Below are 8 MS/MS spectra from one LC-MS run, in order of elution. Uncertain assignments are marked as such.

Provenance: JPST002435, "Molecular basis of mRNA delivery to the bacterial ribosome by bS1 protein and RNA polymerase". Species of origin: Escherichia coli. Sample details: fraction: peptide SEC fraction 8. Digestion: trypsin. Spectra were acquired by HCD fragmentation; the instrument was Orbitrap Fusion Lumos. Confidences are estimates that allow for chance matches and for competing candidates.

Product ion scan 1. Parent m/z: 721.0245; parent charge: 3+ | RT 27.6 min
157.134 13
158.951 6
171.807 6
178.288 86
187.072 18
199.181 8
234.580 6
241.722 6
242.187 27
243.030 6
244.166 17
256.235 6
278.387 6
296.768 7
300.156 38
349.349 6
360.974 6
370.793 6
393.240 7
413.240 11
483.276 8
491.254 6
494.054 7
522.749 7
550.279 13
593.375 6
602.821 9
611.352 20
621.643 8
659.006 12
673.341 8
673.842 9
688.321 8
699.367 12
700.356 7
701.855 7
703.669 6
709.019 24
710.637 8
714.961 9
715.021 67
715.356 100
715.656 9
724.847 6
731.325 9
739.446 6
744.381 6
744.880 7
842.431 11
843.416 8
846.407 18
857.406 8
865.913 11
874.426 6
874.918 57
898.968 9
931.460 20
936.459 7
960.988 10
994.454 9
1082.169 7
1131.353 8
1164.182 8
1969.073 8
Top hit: GEILGGM[+15.9949]AAVEQPEKPAAQPK with an aluminium ion in place of three protons (+23.958 Da); the site is not settled
Confidence in the match: 0.90
Not ruled out: none
Measured neutral mass: 2160.052 Da
Marked peaks: 715.356 prec-NH3+++; 715.021 prec-H2O+++; 874.918 y17++; 300.156 b3; 611.352 y6; 931.460 y18++; 187.072 b2; 846.407 y16++; 244.166 y2; 659.006 y19+++; 413.240 b4; 865.913 y17-H2O++; 673.842 y12++ isotope; 483.276 y9++; 673.341 y12++; 744.880 y14++ isotope; 739.446 y7; 744.381 y14++

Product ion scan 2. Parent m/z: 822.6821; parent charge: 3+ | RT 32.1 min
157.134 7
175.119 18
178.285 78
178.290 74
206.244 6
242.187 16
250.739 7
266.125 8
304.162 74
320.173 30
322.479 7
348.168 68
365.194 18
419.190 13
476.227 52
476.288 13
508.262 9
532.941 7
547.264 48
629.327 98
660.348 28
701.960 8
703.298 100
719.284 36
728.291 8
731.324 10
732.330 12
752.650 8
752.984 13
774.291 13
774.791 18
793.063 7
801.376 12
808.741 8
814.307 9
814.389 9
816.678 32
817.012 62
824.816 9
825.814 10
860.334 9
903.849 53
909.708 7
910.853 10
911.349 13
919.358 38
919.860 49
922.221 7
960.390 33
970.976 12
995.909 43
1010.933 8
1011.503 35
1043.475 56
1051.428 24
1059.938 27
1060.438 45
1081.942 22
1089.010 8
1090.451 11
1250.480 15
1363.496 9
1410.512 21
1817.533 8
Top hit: LN[-17.0265]HQAISATHC[+57.0215]C[+57.0215]EC[+57.0215]GDPIDER
Confidence in the match: 0.45
Not ruled out: LNHQ[-17.0265]AISATHC[+57.0215]C[+57.0215]EC[+57.0215]GDPIDER (confidence 0.25); something unlisted (confidence 0.30)
Positional isomers that this scan does not fully resolve.
Measured neutral mass: 2465.024 Da
Marked peaks for the leading candidate: 629.327 y5; 304.162 y2; 348.168 b3; 817.012 prec-NH3+++; 903.849 y15++; 476.227 b4; 919.860 b16++ isotope; 547.264 b5; 1060.438 y18++ isotope; 995.909 y17++; 919.358 b16++; 960.390 y16++; 816.678 prec-H2O+++; 320.173 a3; 660.348 b6; 1059.938 y18++; 1051.428 y18-NH3++; 1081.942 b19++; 1410.512 y11; 175.119 y1; 774.791 y12++ isotope; 1250.480 y10; 774.291 y12++; 752.984 y19+++ isotope; 419.190 y3; 911.349 b16-NH3++ isotope; 801.376 y7; 1090.451 y9; 910.853 b16-NH3++; 860.334 y14++; 824.816 y13++; 752.650 y19+++; 266.125 HQ internal

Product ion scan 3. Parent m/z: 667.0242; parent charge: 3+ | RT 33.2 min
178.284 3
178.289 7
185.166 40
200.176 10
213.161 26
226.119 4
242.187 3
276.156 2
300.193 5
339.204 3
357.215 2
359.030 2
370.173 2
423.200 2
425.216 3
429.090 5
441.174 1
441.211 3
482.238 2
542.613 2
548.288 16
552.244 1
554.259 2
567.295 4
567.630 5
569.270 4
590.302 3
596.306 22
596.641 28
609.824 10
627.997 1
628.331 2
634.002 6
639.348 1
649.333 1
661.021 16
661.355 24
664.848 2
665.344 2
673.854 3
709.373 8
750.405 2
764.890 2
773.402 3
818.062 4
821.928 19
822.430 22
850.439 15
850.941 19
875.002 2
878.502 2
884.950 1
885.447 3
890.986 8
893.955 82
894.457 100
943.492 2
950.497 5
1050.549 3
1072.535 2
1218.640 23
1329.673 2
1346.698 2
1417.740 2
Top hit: VLSGPQAQPAGDKAE[+14.0157]FIEK
Confidence in the match: 0.75
Not ruled out: something unlisted (confidence 0.25)
Measured neutral mass: 1998.051 Da
Marked peaks: 894.457 y17++ isotope; 893.955 y17++; 185.166 a2; 596.641 y17+++ isotope; 213.161 b2; 661.355 prec-NH3+++; 1218.640 y11; 596.306 y17+++; 822.430 y15++ isotope; 850.941 y16++ isotope; 821.928 y15++; 661.021 prec-H2O+++; 850.439 y16++; 609.824 y11++; 709.373 y13++; 634.002 y18+++; 950.497 y18++; 300.193 b3; 567.630 y16+++ isotope; 226.119 PQ internal; 567.295 y16+++; 673.854 y12++; 773.402 y14++; 1050.549 y9; 885.447 y17-NH3++; 339.204 b4-H2O; 425.216 PQAQ internal; 1346.698 y12; 276.156 y2; 1417.740 y13; 665.344 y12-NH3++; 750.405 y6; 1329.673 y12-NH3; 370.173 SGPQ internal; 664.848 y12-H2O++; 878.502 y7; 357.215 b4; 764.890 y14-NH3++; 884.950 y17-H2O++

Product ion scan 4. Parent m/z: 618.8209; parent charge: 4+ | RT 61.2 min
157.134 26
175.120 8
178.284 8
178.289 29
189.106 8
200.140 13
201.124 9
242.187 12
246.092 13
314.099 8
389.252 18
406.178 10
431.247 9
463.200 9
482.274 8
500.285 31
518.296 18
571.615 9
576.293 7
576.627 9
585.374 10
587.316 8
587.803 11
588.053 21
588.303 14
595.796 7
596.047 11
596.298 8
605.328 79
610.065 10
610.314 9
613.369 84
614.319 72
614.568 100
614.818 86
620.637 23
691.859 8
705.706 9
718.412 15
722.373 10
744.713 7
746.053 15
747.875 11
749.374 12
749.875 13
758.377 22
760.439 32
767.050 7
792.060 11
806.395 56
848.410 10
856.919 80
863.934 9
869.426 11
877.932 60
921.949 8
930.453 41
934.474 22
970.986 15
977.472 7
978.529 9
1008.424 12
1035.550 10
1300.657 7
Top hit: RIETLFTNDLD[-18.0106]HGPYISETLR
Confidence in the match: 0.80
Not ruled out: RIETLFTND[-18.0106]LDHGPYISETLR (confidence 0.10); something unlisted (confidence 0.10)
Positional isomers that this scan does not fully resolve.
Measured neutral mass: 2471.254 Da
Marked peaks for the leading candidate: 614.568 prec-NH3++++; 614.818 prec-NH3++++ isotope; 613.369 b5; 856.919 y15++; 605.328 y5; 614.319 prec-H2O++++; 877.932 b15++; 806.395 y14++; 930.453 y16++; 760.439 b6; 500.285 b4; 620.637 y16+++; 934.474 b16++; 389.252 y3; 518.296 y4; 718.412 y6; 588.303 y5-NH3; 749.875 y13++ isotope; 749.374 y13++; 869.426 b15-NH3++; 747.875 b13++; 1035.550 y9; 585.374 a5; 848.410 y15-NH3++; 201.124 IS internal; 571.615 y15+++; 431.247 b7++; 978.529 y8; 921.949 y16-NH3++; 175.120 y1; 587.316 y5-H2O; 482.274 b4-H2O; 691.859 y12++; 1300.657 b11

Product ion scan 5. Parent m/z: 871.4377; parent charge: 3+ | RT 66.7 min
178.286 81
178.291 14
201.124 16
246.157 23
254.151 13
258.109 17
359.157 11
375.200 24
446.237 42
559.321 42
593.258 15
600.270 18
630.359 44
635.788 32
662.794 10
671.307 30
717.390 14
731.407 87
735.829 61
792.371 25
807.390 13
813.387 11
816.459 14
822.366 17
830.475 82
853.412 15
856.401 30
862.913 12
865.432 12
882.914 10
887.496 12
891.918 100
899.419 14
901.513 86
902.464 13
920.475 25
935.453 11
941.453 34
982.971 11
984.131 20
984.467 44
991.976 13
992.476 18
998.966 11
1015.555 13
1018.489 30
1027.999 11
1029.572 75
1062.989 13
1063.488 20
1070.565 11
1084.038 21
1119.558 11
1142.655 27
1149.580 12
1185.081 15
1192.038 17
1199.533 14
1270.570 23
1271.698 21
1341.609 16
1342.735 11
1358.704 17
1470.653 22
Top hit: E[+14.0157]RQEQQEQEAAELQAVTAIAE[+14.0157]GR
Confidence in the match: 0.20
Not ruled out: ERQE[+14.0157]QQEQEAAELQAVTAIAE[+14.0157]GR (confidence 0.20); E[+14.0157]RQEQQEQEAAELQAVTAIAEGR[+14.0157] (confidence 0.15); ERQE[+14.0157]QQEQEAAELQAVTAIAEGR[+14.0157] (confidence 0.15); something unlisted (confidence 0.30)
Positional isomers that this scan does not fully resolve.
Measured neutral mass: 2611.291 Da
Marked peaks for the leading candidate: 891.918 b15++; 731.407 y7; 901.513 y9; 830.475 y8; 1029.572 y10; 735.829 b12++; 630.359 y6; 559.321 y5; 446.237 y4; 941.453 b16++; 635.788 b10++; 856.401 b14++; 1018.489 b18-H2O++; 671.307 b11++; 1142.655 y11; 792.371 b13++; 375.200 y3; 1270.570 b10; 1470.653 b12; 1271.698 y12; 1084.038 b19++; 600.270 b9++; 992.476 b17++ isotope; 258.109 QE internal; 201.124 VT internal; 1341.609 b11; 1199.533 b9; 991.976 b17++; 865.432 prec-H2O+++; 1119.558 b20++; 1342.735 y13; 813.387 b6; 982.971 b17-H2O++; 662.794 b11-NH3++; 882.914 b15-H2O++

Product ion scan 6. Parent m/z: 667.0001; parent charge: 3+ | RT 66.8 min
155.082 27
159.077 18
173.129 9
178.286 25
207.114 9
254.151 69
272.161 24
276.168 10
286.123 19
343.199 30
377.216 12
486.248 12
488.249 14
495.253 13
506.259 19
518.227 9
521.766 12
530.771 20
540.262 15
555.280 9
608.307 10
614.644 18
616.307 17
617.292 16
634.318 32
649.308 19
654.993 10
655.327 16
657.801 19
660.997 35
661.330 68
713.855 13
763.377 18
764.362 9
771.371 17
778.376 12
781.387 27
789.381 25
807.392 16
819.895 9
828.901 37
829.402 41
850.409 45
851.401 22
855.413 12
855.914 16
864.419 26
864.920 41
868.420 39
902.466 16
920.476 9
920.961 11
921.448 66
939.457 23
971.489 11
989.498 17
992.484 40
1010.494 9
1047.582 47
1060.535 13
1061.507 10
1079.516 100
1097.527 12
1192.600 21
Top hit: ASLATESFIS[-18.0106]AASFQETTR
Confidence in the match: 0.85
Not ruled out: something unlisted (confidence 0.15)
Explained intensity: 78%
Measured neutral mass: 1997.978 Da
Marked peaks: 1079.516 y10; 254.151 b3-H2O; 661.330 prec-NH3+++; 921.448 y8-H2O; 850.409 y7-H2O; 829.402 y15++ isotope; 864.920 y16++ isotope; 992.484 y9-H2O; 868.420 y7; 828.901 y15++; 660.997 prec-H2O+++; 634.318 y5; 343.199 b4; 781.387 y6; 864.419 y16++; 789.381 b8-H2O; 272.161 b3; 939.457 y8; 851.401 y7-NH3; 1192.600 y11; 506.259 y4; 763.377 y6-H2O; 159.077 b2; 989.498 b10; 616.307 y5-H2O; 855.914 y16-H2O++ isotope; 807.392 b8; 617.292 y5-NH3; 902.466 b9-H2O; 540.262 y10++; 488.249 y4-H2O; 713.855 y13++; 1060.535 b11; 855.413 y16-H2O++; 377.216 y3; 778.376 y14++; 920.961 y17++; 971.489 b10-H2O; 1061.507 y10-H2O; 276.168 y2; 1010.494 y9; 555.280 b6-H2O; 764.362 y6-NH3; 819.895 y15-H2O++; 920.476 b9

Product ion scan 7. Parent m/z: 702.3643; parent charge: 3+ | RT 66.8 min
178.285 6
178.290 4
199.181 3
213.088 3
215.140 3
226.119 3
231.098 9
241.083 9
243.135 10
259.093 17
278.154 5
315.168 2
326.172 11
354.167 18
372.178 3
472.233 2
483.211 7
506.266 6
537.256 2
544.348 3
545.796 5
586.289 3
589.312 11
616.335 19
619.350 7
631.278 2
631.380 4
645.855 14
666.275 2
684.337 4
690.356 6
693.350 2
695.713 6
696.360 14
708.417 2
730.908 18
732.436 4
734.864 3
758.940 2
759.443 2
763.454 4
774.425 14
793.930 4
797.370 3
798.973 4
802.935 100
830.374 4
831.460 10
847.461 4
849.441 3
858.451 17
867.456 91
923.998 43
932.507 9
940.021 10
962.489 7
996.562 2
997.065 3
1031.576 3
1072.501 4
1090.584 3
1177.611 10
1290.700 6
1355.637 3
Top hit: no confident match
Measured neutral mass: 2104.071 Da

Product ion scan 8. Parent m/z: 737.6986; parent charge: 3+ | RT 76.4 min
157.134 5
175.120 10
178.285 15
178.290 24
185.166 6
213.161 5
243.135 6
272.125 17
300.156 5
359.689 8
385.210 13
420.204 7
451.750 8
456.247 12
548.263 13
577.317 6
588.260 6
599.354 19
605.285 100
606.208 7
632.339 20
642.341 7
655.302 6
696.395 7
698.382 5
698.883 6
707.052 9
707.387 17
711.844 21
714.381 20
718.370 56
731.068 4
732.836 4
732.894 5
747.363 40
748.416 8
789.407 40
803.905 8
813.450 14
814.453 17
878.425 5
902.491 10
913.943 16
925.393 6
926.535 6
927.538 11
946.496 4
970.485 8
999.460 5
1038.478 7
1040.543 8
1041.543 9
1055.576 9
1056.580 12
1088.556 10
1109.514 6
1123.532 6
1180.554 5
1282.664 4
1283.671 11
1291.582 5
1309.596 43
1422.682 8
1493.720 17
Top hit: GDVLAD[-18.0106]GPSTDLGELALGQNMR
Confidence in the match: 0.25
Not ruled out: GDVLADGPSTD[-18.0106]LGELALGQNMR (confidence 0.25); GDVLADGPS[-18.0106]TDLGELALGQNMR (confidence 0.20); GDVLADGPST[-18.0106]DLGELALGQNMR (confidence 0.20)
Positional isomers that this scan does not fully resolve.
Measured neutral mass: 2210.074 Da
Marked peaks for the leading candidate: 605.285 y5; 718.370 y6; 1309.596 b14; 789.407 y7; 1493.720 b16; 272.125 b3; 913.943 y18++; 548.263 y4; 385.210 b4; 456.247 b5; 1088.556 y10; 175.120 y1; 902.491 y8; 359.689 y6++; 451.750 y8++; 1422.682 b15; 970.485 y19++; 420.204 y3; 243.135 EL internal; 185.166 VL-CO internal; 588.260 y5-NH3; 1123.532 b12; 213.161 VL internal; 1291.582 b14-H2O; 1180.554 b13; 878.425 y17++; 300.156 LGE internal